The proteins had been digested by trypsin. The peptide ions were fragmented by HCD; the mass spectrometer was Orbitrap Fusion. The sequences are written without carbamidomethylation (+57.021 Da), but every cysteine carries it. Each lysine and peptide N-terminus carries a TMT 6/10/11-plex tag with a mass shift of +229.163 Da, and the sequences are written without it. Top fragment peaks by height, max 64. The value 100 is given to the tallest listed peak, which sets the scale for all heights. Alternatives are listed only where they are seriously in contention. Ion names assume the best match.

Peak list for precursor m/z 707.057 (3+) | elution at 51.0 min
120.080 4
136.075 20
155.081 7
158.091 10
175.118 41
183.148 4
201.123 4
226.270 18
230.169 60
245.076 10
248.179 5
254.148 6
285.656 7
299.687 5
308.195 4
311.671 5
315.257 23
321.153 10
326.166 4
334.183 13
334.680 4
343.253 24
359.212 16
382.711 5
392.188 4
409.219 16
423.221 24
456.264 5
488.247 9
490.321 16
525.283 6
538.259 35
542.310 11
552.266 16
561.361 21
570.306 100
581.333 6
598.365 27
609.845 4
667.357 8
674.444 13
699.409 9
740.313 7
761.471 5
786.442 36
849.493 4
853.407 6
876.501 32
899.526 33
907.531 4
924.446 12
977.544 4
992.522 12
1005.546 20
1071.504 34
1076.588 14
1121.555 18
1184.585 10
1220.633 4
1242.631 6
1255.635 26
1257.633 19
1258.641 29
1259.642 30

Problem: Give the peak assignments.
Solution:
158.091	y1-NH3
175.118	y1
230.169	intact tag
254.148	internal PGV
299.687	y6²⁺
308.195	internal PPI
359.212	b1
423.221	internal PPID
456.264	b2
542.310	a3
552.266	internal PPIDE
570.306	b3
581.333	y6-NH3
598.365	y6
667.357	b4
699.409	y7
786.442	y8
899.526	y9
992.522	b7
1121.555	b8
1220.633	b9

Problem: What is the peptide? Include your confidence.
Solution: EPNPPIDEVISTPGVVAR [99%]

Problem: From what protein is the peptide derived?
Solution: Importin subunit alpha-5 (KPNA1, P52294), residues 113 to 130.